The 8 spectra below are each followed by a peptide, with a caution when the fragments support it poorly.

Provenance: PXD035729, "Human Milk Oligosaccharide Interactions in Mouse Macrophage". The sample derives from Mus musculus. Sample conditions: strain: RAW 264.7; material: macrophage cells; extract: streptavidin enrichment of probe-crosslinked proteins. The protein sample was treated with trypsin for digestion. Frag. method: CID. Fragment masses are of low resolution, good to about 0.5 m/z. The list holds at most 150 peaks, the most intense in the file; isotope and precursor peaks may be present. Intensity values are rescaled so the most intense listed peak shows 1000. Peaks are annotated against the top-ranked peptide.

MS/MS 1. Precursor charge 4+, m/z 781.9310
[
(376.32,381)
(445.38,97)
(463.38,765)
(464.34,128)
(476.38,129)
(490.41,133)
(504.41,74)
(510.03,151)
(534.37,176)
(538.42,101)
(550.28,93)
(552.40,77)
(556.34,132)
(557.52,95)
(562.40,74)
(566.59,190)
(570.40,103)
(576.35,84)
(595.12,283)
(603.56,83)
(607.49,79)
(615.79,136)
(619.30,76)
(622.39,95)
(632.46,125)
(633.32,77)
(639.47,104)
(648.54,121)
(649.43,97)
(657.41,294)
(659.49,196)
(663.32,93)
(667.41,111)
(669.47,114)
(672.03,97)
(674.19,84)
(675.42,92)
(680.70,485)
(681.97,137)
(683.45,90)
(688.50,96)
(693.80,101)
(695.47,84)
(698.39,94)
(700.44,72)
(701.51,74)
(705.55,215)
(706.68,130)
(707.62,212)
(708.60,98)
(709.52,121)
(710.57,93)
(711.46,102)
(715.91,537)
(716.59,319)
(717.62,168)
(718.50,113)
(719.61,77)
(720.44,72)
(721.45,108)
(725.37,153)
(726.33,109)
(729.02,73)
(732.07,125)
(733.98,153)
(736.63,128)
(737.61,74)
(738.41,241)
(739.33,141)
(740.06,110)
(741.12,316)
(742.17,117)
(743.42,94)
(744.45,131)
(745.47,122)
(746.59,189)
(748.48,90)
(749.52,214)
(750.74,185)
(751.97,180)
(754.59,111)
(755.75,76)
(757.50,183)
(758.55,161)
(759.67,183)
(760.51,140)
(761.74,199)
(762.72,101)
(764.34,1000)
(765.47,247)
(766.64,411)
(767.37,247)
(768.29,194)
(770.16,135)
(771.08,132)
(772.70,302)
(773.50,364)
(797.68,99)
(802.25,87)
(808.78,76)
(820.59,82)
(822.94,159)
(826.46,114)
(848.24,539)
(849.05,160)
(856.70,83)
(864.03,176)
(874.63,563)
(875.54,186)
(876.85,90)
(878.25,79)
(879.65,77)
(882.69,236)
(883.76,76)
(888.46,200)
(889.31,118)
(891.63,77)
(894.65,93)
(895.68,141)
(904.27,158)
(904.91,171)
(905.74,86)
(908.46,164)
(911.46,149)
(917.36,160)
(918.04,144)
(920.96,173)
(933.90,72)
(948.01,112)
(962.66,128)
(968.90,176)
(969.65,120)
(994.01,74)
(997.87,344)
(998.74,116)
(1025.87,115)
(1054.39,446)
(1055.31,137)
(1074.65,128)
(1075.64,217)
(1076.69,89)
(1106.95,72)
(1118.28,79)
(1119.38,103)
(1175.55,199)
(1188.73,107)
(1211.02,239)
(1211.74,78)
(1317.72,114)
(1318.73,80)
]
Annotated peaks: 376.32 y1, 463.38 y2, 464.34 y2 iso1, 534.37 y3, 552.40 b7-18, 570.40 b7, 648.54 y4, 659.49 b14^2, 680.70 y11^2, 705.55 y5, 706.68 y5 iso1, 715.91 y12^2, 741.12 b15^2, 766.64 y13^2, 797.68 b16^2, 820.59 b9, 848.24 b17^2, 874.63 b18-18^2, 891.63 b10, 948.01 b19^2, 962.66 b11, 997.87 b20^2, 1025.87 y17^2, 1054.39 b21^2, 1075.64 b12, 1076.69 b12 iso1, 1188.73 b13, 1317.72 b14, 1318.73 b14 iso1
Best hit: VGATAAVYSAAILEYLTAEVLELAGNASK[TMT6plex] [secure, 99%]
Elemental formula: C138[13C]4H231N32[15N]O45
Error: +1.4 ppm
Stretches of unproven order: V1-V7, Y8-S9, E22-A24

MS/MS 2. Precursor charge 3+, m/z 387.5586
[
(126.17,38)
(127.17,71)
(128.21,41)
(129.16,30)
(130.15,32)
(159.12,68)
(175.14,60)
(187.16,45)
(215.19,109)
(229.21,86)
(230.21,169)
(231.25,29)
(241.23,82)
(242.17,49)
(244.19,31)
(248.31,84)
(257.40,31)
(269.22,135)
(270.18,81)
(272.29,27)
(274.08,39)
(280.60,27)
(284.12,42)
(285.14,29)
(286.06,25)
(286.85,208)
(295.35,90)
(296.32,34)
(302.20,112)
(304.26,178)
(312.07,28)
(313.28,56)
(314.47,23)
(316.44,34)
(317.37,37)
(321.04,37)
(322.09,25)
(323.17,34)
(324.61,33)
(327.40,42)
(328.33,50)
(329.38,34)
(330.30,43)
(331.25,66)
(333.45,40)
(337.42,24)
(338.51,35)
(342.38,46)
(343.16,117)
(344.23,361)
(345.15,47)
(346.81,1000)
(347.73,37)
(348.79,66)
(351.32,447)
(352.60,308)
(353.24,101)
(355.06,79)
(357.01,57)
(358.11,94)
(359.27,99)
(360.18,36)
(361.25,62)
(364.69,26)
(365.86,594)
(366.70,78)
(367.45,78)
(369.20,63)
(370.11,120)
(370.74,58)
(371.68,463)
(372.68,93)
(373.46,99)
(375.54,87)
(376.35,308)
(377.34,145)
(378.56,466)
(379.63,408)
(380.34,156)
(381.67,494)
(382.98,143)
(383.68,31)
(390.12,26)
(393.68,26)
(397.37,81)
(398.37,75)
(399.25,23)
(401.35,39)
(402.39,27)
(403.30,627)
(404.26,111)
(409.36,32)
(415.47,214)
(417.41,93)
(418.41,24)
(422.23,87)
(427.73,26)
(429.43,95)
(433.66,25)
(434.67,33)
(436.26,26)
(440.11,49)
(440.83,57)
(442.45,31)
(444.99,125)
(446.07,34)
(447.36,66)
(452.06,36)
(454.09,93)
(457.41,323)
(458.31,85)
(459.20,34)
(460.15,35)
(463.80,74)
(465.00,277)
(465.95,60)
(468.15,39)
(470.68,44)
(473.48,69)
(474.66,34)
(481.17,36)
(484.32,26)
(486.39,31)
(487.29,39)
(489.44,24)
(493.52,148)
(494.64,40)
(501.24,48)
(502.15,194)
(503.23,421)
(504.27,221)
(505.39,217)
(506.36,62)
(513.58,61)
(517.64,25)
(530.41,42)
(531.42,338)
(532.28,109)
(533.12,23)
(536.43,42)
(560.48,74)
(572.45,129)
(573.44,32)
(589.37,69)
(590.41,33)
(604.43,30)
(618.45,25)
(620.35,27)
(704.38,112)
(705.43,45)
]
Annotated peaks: 159.12 W immonium, 175.14 y1, 229.21 b2^2, 295.35 y4^2, 304.26 y2, 352.60 y5^2, 381.67 precursor-18^3, 403.30 y3, 404.26 y3 iso1, 429.43 b5^2 or a2, 457.41 b2, 458.31 b2 iso1, 531.42 y6^2, 572.45 b3, 573.44 b3 iso1, 589.37 y4, 590.41 y4 iso1, 704.38 y5, 705.43 y5 iso1
Best hit: VK[TMT6plex]DWVER [probable, 95%]
Elemental formula: C50[13C]4H86N13[15N]O14
Error: -1.1 ppm
From protein: Acetyl-CoA carboxylase 1 (Acaca, Q5SWU9)
Stretches of unproven order: none

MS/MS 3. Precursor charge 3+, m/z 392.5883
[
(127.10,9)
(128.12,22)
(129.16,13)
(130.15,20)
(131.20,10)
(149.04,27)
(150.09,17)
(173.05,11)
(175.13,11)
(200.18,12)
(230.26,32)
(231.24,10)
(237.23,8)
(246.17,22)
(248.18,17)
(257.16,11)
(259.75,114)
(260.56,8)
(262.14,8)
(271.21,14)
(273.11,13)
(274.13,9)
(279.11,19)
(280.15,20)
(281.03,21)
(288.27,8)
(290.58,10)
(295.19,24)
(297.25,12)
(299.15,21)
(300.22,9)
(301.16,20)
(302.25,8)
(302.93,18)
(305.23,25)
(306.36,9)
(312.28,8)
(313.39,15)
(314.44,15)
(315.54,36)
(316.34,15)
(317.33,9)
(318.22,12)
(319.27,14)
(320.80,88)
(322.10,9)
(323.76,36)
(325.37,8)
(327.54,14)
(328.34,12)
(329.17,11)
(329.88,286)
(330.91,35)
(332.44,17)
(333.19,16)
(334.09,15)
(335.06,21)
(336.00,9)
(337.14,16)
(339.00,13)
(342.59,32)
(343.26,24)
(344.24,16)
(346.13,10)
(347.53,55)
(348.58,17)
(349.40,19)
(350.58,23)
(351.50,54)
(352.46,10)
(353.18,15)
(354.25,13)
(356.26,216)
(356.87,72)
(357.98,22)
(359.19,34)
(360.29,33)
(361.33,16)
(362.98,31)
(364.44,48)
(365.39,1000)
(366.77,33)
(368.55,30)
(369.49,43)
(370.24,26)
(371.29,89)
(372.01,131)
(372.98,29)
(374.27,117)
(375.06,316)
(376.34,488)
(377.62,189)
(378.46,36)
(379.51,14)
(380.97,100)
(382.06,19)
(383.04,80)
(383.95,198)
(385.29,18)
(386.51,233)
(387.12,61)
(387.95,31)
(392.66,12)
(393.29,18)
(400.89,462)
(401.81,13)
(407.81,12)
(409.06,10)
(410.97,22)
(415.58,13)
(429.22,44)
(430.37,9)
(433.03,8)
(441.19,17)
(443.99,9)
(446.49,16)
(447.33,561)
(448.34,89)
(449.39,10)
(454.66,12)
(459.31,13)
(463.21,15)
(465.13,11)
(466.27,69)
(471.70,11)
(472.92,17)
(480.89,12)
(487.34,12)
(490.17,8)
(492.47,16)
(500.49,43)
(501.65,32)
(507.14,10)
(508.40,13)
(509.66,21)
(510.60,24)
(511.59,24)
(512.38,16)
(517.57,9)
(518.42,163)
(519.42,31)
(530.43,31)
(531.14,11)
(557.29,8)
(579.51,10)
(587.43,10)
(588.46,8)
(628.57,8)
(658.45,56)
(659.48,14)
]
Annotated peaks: 259.75 y3^2, 320.80 b5-18^2, 329.88 b5^2, 356.26 b6-18^2, 365.39 b6^2, 376.34 y1, 400.89 b7^2, 447.33 y2, 448.34 y2 iso1, 518.42 y3, 519.42 y3 iso1, 530.43 b3, 658.45 b5, 659.48 b5 iso1
Best hit: K[TMT6plex]TAGAAAK[TMT6plex] [favoured, 75%] or [TMT6plex]-KTAGAAAK[TMT6plex] [outside chance, 10%]
Localization is not certain.
From protein: Histone H1.1 (H1-1, P43275)

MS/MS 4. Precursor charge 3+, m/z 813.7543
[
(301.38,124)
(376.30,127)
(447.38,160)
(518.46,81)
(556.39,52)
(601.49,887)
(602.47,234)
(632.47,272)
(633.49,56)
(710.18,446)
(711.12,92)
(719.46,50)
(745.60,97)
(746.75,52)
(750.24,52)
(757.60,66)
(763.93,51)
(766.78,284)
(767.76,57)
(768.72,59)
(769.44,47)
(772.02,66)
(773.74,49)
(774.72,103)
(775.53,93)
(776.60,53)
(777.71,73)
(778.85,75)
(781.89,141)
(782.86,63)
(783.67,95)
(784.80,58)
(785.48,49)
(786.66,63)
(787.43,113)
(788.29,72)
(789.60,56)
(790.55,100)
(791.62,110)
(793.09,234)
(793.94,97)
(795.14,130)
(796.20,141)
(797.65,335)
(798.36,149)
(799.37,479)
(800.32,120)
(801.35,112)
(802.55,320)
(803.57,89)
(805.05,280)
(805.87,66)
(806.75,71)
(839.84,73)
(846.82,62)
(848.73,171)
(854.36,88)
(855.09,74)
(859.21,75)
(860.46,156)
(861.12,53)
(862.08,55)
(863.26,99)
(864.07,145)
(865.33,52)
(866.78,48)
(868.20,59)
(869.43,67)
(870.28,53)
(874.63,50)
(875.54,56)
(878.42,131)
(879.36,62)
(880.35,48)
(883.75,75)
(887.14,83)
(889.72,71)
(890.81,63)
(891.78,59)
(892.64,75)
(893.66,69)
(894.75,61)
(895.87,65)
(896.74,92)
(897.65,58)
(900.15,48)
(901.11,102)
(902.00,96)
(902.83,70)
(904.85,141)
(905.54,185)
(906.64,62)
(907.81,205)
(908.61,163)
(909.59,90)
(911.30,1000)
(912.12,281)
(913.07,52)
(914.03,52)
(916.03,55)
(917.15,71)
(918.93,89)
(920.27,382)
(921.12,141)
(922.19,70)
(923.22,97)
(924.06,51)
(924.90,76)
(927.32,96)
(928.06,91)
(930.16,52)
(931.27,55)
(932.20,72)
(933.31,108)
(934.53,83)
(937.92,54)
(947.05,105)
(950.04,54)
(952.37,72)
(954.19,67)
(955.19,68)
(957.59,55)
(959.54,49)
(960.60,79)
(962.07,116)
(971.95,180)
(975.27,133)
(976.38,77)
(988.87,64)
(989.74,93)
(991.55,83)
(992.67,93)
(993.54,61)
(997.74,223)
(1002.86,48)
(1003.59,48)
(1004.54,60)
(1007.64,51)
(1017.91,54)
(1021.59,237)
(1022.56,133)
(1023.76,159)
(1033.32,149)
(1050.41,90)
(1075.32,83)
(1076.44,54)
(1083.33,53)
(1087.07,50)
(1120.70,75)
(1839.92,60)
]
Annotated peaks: 301.38 y3^2, 376.30 y1, 447.38 b4, 601.49 y3, 602.47 y3 iso1, 632.47 b6, 633.49 b6 iso1, 710.18 y10^2, 766.78 y11^2, 797.65 y5-18, 904.85 y13^2, 911.30 b16-18^2, 920.27 b16^2, 1021.59 b9, 1022.56 b9 iso1, 1023.76 b18-18^2
Best hit: TTEDGQYIIPDEVYTIPQK[TMT6plex] [uncertain, 60%]

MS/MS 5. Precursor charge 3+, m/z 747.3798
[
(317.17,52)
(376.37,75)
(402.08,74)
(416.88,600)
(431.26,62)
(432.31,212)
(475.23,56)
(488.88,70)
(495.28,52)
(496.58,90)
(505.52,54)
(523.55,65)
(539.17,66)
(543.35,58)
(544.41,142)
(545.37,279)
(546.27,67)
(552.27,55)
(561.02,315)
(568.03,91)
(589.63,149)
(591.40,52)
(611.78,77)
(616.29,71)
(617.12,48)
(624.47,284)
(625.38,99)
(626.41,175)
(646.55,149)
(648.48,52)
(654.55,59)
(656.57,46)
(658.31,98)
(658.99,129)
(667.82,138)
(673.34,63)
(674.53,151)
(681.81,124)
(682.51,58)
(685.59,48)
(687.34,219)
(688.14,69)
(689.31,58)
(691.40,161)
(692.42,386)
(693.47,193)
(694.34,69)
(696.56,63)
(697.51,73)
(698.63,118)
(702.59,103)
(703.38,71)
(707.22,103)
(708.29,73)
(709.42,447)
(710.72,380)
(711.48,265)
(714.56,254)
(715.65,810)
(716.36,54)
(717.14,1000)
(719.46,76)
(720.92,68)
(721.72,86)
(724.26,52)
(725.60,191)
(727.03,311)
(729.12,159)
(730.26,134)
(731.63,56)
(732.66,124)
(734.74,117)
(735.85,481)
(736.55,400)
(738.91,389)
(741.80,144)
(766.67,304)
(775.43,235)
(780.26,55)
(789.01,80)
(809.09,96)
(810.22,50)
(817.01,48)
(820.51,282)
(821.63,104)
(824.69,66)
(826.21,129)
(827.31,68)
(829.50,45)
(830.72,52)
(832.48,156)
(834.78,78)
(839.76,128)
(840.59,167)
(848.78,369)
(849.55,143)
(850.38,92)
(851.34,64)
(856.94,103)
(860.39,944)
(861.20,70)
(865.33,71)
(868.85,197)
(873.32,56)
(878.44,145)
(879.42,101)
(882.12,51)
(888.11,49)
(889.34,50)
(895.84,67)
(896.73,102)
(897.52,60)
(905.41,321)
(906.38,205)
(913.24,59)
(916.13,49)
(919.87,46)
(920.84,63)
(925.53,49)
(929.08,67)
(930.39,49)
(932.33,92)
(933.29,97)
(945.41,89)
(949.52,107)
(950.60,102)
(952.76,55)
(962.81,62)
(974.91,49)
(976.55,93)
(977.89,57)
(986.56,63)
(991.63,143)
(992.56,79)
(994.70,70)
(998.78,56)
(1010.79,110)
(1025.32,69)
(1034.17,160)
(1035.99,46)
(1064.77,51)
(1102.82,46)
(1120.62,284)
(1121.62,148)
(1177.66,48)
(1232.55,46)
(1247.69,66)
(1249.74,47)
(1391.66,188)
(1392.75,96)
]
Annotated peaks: nothing assigned
Best hit: unidentified

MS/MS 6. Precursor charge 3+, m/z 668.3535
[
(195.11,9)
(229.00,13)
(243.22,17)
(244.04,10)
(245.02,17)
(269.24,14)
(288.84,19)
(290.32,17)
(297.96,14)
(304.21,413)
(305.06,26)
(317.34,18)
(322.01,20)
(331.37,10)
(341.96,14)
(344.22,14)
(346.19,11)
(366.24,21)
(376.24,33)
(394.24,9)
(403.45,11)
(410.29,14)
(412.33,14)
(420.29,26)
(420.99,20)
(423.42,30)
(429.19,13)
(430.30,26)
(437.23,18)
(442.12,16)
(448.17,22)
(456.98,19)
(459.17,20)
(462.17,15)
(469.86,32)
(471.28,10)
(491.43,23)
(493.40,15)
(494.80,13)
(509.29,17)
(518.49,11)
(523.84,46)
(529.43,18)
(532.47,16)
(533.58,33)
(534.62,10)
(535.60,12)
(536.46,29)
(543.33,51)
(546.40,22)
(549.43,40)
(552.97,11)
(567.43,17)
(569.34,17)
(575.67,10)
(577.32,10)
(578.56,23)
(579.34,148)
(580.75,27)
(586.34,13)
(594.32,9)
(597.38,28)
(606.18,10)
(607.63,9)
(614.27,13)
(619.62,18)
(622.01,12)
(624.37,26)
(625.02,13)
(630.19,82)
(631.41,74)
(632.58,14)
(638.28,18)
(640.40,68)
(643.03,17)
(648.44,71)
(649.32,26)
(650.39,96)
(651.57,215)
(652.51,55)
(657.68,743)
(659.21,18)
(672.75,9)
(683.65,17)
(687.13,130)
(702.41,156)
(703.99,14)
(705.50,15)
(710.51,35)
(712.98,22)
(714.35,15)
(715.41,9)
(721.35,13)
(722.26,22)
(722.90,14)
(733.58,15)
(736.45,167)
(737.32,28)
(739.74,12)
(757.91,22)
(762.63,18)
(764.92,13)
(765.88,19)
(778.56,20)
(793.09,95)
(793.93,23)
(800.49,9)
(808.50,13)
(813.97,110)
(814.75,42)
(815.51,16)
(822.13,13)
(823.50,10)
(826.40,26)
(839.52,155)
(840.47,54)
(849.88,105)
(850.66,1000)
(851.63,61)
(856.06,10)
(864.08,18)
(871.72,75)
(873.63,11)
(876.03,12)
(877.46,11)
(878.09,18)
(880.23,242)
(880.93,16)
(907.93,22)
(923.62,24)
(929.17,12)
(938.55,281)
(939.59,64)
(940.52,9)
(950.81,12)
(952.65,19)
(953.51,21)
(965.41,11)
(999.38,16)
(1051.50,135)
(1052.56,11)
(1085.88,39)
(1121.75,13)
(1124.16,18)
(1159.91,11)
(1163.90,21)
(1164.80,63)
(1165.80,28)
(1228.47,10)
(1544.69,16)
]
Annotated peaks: 304.21 y2, 420.29 y7^2, 533.58 y9^2, 579.34 b3, 651.57 b9^2, 687.13 b10^2, 702.41 y6, 710.51 b4, 712.98 y12^2, 736.45 b11^2, 793.09 b12^2, 839.52 y7, 840.47 y7 iso1, 850.66 b13^2, 938.55 b6, 939.59 b6 iso1, 1051.50 b7, 1052.56 b7 iso1, 1164.80 b8, 1165.80 b8 iso1
Best hit: [TMT6plex]-AYN[Deamidated]MLDIIHAVIDER [probable, 95%]
Elemental formula: C86[13C]4H144N21[15N]O27S
Error: -0.5 ppm
From protein: Propionyl-CoA carboxylase beta chain, mitochondrial (Pccb, Q99MN9)
Stretches of unproven order: A1-N3, L5-D6, E14-R15

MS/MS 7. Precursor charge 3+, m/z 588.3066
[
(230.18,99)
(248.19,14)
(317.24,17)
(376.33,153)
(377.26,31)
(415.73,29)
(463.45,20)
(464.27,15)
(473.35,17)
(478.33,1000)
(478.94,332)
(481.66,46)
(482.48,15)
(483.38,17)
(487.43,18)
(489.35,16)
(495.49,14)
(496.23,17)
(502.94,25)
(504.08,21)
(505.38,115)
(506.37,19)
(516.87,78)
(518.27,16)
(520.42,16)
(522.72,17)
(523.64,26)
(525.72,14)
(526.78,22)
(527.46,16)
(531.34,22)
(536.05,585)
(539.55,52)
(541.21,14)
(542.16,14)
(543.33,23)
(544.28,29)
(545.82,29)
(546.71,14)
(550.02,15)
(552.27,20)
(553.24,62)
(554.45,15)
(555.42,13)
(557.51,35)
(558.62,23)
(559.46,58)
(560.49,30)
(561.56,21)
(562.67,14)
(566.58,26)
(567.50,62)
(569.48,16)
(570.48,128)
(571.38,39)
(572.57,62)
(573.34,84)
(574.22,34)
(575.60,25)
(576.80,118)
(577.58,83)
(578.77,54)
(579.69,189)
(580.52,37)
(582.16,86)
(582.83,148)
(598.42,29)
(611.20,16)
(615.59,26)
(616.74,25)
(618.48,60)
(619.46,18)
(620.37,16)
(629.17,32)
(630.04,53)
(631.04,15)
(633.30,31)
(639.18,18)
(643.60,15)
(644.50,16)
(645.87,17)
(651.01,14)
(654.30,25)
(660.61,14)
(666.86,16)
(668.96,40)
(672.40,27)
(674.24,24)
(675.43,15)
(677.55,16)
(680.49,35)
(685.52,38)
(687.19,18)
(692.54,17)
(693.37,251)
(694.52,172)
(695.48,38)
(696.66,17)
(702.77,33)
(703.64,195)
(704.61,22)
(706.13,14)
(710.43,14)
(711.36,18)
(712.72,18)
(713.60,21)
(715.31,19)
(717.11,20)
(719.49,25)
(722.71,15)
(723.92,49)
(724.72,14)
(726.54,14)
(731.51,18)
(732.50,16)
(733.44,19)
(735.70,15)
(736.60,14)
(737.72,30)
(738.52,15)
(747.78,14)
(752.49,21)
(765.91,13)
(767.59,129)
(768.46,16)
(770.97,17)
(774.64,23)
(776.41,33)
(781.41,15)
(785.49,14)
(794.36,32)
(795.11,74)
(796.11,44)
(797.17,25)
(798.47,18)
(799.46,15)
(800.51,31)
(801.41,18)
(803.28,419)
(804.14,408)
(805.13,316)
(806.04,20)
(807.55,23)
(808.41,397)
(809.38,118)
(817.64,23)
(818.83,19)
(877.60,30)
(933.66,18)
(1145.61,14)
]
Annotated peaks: 376.33 y1, 377.26 y1 iso1, 505.38 y2, 506.37 y2 iso1, 536.05 y7^2, 573.34 b8^2, 618.48 y3, 619.46 y3 iso1, 693.37 b4, 723.92 y10^2
Best hit: [TMT6plex]-SFNDDAMLIEK[TMT6plex], carrying a sodium ion in place of a proton (+21.982 Da) at an undetermined site [probable, 90%]
From protein: Methylcrotonoyl-CoA carboxylase subunit alpha, mitochondrial (Mccc1, Q99MR8)

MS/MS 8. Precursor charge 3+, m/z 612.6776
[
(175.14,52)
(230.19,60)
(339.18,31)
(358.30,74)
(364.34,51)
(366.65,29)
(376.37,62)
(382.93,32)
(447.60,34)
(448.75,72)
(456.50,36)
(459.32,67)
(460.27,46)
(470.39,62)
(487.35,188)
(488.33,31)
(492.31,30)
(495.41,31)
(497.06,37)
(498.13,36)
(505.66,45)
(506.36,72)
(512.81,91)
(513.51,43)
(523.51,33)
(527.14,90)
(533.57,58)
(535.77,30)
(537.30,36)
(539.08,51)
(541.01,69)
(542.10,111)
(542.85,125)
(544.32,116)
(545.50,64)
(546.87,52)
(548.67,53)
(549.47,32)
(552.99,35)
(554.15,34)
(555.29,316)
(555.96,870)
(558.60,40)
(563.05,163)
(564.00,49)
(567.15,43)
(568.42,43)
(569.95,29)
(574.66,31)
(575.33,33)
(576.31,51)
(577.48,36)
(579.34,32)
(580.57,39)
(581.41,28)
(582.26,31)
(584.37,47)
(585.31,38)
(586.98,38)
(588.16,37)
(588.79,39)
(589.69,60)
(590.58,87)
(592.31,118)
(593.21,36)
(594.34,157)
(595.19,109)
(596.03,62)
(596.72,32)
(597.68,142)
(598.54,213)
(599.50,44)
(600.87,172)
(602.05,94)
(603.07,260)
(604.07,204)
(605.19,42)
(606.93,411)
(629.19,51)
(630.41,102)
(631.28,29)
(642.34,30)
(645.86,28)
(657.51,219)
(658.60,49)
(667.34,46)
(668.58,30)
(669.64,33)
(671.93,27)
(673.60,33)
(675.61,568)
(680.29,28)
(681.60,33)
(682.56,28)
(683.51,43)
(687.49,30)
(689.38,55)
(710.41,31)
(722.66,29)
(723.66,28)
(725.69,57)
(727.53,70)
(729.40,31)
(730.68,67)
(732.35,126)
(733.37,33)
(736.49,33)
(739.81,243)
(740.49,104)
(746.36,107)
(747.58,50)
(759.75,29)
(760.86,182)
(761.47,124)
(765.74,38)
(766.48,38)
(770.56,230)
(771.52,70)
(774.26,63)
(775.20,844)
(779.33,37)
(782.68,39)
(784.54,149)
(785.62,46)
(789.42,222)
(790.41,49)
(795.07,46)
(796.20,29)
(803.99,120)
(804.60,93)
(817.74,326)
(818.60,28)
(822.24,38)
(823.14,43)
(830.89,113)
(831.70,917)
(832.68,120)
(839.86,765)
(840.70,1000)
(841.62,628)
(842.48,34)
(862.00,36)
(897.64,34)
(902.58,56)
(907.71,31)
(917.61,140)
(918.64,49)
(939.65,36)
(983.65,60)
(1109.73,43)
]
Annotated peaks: nothing assigned
Best hit: no reliable match